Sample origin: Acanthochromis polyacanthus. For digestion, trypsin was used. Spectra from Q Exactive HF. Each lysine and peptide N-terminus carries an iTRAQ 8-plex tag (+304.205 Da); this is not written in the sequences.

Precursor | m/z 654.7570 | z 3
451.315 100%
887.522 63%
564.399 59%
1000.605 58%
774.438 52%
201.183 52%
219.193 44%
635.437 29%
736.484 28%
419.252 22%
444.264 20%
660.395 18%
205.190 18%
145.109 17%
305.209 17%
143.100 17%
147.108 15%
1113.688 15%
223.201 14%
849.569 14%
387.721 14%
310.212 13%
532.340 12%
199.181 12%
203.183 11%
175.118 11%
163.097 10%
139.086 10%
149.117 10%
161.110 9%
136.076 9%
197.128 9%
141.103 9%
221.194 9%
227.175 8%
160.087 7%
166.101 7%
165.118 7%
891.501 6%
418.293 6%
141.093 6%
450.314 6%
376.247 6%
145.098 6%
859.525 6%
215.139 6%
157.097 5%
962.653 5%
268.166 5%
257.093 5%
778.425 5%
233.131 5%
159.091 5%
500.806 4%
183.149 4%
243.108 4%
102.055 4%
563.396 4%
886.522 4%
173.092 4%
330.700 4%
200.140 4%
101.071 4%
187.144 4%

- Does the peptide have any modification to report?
  No reportable modification.

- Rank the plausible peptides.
  NLQNLLILTAIK (confidence 0.99)

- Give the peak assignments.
  451.32 y1
564.40 y2
635.44 y3
736.48 y4
849.57 y5
962.65 y6
419.25 b1
532.34 b2
660.40 b3
774.44 b4
887.52 b5
1000.61 b6
1113.69 b7
859.53 a5
145.10 int TA-28
173.09 int TA
187.14 int LT-28
197.13 int LT-18
199.18 int LL-28
215.14 int LT
227.18 int LL
243.11 int QN
101.07 immonium Q

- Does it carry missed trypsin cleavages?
  No site was missed.

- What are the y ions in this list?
  y1, y2, y3, y4, y5 and y6.

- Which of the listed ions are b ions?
  b1, b2, b3, b4, b5, b6 and b7.

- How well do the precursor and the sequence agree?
  A theoretical m/z of 654.7572 puts the error at -0.3 ppm.